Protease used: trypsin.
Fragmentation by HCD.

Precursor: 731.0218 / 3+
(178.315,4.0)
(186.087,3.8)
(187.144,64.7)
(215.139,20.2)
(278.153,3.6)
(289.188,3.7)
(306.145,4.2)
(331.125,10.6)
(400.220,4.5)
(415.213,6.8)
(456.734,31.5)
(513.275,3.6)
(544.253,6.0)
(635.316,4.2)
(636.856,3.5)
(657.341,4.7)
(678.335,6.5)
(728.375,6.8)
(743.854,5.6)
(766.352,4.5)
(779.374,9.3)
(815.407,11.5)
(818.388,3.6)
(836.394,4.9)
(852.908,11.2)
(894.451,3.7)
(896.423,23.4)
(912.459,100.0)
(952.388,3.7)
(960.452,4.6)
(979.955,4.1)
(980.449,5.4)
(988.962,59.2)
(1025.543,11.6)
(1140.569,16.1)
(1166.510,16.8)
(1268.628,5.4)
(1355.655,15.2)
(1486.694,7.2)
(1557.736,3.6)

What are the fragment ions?
278.153 y2
415.213 y3
544.253 y4
657.341 y5
728.375 y6
815.407 y7
912.459 y8
456.734 y8++
1025.543 y9
513.275 y9++
1140.569 y10
1268.628 y11
1355.655 y12
678.335 y12++
1486.694 y13
743.854 y13++
1557.736 y14
779.374 y14++
852.908 y15++
896.423 y16++
960.452 y17++
988.962 y18++
215.139 b2
400.220 b4
836.394 b8
1166.510 b11
894.451 y8-H2O
979.955 y18-H2O++
980.449 y18-NH3++
818.388 b8-H2O
187.144 a2
186.087 internal GQ
306.145 internal SFA
331.125 internal SQD
635.316 internal PSALEH

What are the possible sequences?
TLGQSFAMSQDLPSALEHMK
Assignment confidence: 0.99
Could also be: none

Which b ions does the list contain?
b2, b4, b8 and b11.